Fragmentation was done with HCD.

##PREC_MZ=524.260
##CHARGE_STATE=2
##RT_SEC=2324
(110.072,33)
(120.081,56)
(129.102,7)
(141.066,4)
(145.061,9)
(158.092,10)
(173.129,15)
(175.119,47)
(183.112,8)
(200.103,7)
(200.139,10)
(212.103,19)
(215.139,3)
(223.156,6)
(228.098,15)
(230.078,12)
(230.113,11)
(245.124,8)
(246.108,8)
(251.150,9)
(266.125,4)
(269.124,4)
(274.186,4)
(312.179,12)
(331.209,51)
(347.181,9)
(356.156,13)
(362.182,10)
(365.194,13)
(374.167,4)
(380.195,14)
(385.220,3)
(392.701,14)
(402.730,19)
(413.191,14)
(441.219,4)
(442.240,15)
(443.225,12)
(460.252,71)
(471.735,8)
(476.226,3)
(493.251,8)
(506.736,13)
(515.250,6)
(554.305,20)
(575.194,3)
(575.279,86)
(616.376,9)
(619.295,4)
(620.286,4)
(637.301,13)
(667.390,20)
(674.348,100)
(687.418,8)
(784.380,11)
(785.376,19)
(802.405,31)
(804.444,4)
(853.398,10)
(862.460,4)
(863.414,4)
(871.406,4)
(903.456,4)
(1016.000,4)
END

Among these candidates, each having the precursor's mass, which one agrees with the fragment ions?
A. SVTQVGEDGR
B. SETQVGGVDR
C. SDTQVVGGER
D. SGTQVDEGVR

Which one? D, SGTQVDEGVR.

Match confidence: 99%
Fragment assignments: 674.348: y_6, 575.279: y_5, 460.252: y_4, 331.209: y_3, 175.119: y_1, 802.405: y_7, 212.103: int TQ-H2O, 785.376: y_7-NH3, 228.098: b_3-H2O, 442.240: y_4-H2O, 392.701: y_7-H2O 2+, 356.156: b_4-H2O, 443.225: y_4-NH3, 230.113: int TQ, 158.092: y_1-NH3, 145.061: b_2, 471.735: y_9-H2O 2+, 246.108: b_3, 515.250: parent-H2O 2+, 274.186: y_2, 374.167: b_4, 903.456: y_8